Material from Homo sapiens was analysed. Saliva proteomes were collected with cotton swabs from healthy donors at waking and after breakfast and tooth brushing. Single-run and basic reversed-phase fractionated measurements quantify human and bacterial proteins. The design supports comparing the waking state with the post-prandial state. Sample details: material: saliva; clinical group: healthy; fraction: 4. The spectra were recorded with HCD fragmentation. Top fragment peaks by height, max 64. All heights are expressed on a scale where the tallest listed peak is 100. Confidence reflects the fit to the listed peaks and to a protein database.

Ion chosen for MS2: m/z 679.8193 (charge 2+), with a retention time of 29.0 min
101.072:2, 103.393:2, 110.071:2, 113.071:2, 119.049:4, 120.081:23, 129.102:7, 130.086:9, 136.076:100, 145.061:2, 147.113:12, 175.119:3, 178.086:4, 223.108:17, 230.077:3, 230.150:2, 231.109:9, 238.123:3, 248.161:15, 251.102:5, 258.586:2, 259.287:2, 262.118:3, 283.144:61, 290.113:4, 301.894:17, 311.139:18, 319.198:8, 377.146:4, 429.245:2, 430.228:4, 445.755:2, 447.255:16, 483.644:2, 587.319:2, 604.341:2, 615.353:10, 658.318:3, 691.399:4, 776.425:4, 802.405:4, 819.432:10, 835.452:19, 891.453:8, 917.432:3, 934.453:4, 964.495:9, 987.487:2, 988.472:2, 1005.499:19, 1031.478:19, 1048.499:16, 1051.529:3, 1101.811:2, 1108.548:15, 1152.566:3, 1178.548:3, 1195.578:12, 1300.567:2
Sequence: YFNDSQRQ[+0.9840]ATK, uncertain, 50%; alternatively YFNDSQR[+0.9840]QATK, uncertain, 45%
Same sequence; the site is what is uncertain.
Peaks accounted for, assuming the first: {"101.072": "immonium Q", "120.081": "immonium F", "129.102": "y1-H2O", "130.086": "y1-NH3", "136.076": "immonium Y", "147.113": "y1", "230.077": "internal ND", "230.150": "y2-H2O", "248.161": "y2", "262.118": "internal FN", "283.144": "a2", "311.139": "b2", "319.198": "y3", "377.146": "internal FND", "430.228": "y4-H2O", "587.319": "y5-NH3", "604.341": "y5", "802.405": "y7-NH3", "819.432": "y7", "917.432": "y8-NH3", "934.453": "y8", "1031.478": "y9-NH3", "1048.499": "y9", "1178.548": "y10-NH3", "1195.578": "y10"}